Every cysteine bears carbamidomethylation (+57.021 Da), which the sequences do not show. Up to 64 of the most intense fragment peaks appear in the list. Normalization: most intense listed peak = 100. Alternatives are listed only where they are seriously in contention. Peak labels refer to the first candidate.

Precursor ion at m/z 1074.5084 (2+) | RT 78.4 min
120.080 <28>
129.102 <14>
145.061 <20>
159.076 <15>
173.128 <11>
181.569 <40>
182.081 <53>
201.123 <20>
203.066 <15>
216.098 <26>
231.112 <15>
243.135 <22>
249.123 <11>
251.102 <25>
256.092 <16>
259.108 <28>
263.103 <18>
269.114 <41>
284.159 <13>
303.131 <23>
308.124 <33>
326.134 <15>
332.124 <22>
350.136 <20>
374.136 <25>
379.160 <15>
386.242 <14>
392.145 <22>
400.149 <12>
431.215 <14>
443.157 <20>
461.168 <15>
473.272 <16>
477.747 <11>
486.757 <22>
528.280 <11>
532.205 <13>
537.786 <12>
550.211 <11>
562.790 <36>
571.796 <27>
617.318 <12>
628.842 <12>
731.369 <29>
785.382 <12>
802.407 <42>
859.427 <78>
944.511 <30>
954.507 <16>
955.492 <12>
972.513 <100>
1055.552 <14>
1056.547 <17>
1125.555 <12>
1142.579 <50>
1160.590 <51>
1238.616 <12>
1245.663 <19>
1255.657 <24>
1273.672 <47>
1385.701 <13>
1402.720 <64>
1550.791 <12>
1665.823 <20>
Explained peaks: 120.080 = immonium F, 145.061 = internal GS, 159.076 = internal SA, 173.128 = internal SL-CO, 182.081 = y1+, 201.123 = internal SL, 203.066 = internal DS, 216.098 = internal SAG, 243.135 = internal IE, 251.102 = y2-H2O+, 263.103 = internal FD, 269.114 = y2+, 303.131 = internal SAGS, 308.124 = y3-H2O+, 326.134 = y3+, 332.124 = internal FDS-H2O, 350.136 = internal FDS, 374.136 = internal EFD-H2O, 379.160 = y4-H2O+, 386.242 = b4+, 392.145 = internal EFD, 431.215 = internal TSIE, 473.272 = b5+, 486.757 = b11++, 528.280 = b12-H2O++, 571.796 = b13-H2O++, 617.318 = b7+, 731.369 = b8+, 785.382 = b9-NH3+, 802.407 = b9+, 859.427 = b10+, 944.511 = a11+, 954.507 = b11-H2O+, 955.492 = b11-NH3+, 972.513 = b11+, 1055.552 = b12-H2O+, 1056.547 = b12-H2O+ isotope, 1142.579 = b13-H2O+, 1160.590 = b13+, 1255.657 = b14-H2O+, 1273.672 = b14+, 1385.701 = b15-NH3+, 1402.720 = b15+
Suggested sequence: KGSLSGSNAGITSIEFDSAGSY (prob. 0.99)
Elemental formula: C91H142N24O36 | Monoisotopic mass: 2147.0019 Da | Precursor mass error: +0.2 ppm | Backbone bonds with an ion: 13 of 21 | Observed mass: 2147.002 Da | Order taken from the database: K1-L4, G6-S7, T12-S13, F16-A19

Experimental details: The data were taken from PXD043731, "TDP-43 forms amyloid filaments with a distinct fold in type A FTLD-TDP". Species: Homo sapiens. Protease used: chymotrypsin. MS2 spectra: HCD, acquired on Orbitrap Eclipse.